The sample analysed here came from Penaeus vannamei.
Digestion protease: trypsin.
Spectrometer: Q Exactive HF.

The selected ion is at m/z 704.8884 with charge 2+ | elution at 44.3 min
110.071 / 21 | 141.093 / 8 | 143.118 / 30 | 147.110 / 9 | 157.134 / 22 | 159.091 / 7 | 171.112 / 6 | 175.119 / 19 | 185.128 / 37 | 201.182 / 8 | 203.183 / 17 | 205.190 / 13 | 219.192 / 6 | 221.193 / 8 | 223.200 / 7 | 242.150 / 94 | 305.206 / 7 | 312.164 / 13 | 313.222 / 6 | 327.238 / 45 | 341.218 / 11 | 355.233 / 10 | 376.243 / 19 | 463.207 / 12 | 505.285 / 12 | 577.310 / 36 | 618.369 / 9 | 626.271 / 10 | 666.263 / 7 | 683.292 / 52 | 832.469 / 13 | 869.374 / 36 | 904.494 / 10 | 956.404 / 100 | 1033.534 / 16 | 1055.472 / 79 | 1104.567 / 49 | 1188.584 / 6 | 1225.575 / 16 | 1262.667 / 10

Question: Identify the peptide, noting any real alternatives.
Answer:
1. [iTRAQ8plex]-AELVDTFGPR [firm]

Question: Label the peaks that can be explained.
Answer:
175.119  y1+
312.164  y3-NH3+
376.243  b1+
505.285  b2+
577.310  y5+
618.369  b3+
832.469  b5+
904.494  y8+
1033.534  y9+

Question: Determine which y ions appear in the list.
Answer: y1, y5, y8 and y9.

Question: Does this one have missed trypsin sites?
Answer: No site was missed.

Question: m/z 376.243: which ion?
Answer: The m/z 376.243 peak is b1+, meaning the first residue (A), charge 1+.